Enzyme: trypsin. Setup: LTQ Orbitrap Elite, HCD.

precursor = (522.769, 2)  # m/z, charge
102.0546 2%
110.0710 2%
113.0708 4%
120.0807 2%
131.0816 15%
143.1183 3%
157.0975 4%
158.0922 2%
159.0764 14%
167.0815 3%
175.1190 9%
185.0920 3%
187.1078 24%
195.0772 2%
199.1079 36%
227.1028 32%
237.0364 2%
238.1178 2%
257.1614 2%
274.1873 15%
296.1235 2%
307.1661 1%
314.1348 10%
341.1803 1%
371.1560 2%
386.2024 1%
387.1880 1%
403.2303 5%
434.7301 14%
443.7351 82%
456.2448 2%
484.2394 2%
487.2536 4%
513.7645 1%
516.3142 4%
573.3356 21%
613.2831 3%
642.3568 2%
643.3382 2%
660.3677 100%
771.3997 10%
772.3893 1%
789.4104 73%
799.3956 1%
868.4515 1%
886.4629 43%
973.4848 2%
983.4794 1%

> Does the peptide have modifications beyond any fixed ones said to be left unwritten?
Modifications to report: none.

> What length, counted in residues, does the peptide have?
Residues: 10.

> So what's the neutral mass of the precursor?
The calculation (m/z − 1.00728) × 2 returns 1043.523 Da.

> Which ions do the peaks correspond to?
175.1190 y1 +R, 274.1873 y2 +V, 403.2303 y3 +E, 516.3142 y4 +L, 573.3356 y5 +G, 660.3677 y6 +S, 789.4104 y7 +E, 886.4629 y8 +P, 443.7351 y8++, 487.2536 y9++ +S, 159.0764 b2 +AS, 158.0922 y1-NH3, 257.1614 y2-NH3, 386.2024 y3-NH3, 642.3568 y6-H2O, 643.3382 y6-NH3, 771.3997 y7-H2O, 772.3893 y7-NH3, 868.4515 y8-H2O, 434.7301 y8-H2O++, 238.1178 b3-H2O, 131.0816 a2, 513.7645 parent-H2O++, 157.0975 SP-CO internal, 167.0815 SP-H2O internal, 185.0920 SP internal, 199.1079 PE-CO internal, 227.1028 PE internal, 296.1235 SPE-H2O internal, 314.1348 SPE internal, 371.1560 PESG internal, 387.1880 ESGL internal, 484.2394 PESGL internal, 613.2831 PESGLE internal, 102.0546 E immonium

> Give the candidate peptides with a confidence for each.
- ASPESGLEVR (confident, 99%)